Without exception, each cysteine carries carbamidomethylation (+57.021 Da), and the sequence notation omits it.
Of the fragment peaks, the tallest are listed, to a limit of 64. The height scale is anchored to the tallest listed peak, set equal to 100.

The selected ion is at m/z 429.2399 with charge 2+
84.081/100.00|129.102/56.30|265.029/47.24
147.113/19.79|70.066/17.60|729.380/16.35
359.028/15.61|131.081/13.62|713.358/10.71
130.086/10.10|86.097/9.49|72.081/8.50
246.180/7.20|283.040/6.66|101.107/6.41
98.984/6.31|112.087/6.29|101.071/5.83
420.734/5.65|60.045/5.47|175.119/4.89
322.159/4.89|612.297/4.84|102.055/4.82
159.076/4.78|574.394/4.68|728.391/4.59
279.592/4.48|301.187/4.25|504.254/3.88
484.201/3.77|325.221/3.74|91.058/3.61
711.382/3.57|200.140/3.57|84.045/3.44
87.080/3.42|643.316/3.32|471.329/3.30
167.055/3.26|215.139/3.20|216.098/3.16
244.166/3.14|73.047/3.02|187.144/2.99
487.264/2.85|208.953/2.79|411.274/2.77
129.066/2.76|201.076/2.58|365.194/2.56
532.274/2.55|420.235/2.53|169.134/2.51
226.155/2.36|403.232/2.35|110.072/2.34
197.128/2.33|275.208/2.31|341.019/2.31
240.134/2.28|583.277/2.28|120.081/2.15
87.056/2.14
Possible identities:
#1 KPEQEVK (0.80)
#2 other (0.20)
Measured neutral mass: 856.465 Da
What each peak is: 147.113 y1, 246.180 y2, 729.380 y6, 365.194 y6^2, 226.155 b2, 612.297 b5, 129.102 y1-H2O, 130.086 y1-NH3, 101.107 a1, 420.235 precursor-H2O^2, 484.201 int PEQE, 70.066 imm(P), 72.081 imm(V), 84.045 imm(E-H2O), 84.081 imm(K-NH3), 101.071 imm(Q), 102.055 imm(E)

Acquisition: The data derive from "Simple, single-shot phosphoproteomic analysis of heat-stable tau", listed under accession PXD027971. The study's record names Macaca mulatta and Rattus norvegicus. Digestion of the proteins employed trypsin. What were the spectra measured on? Q Exactive.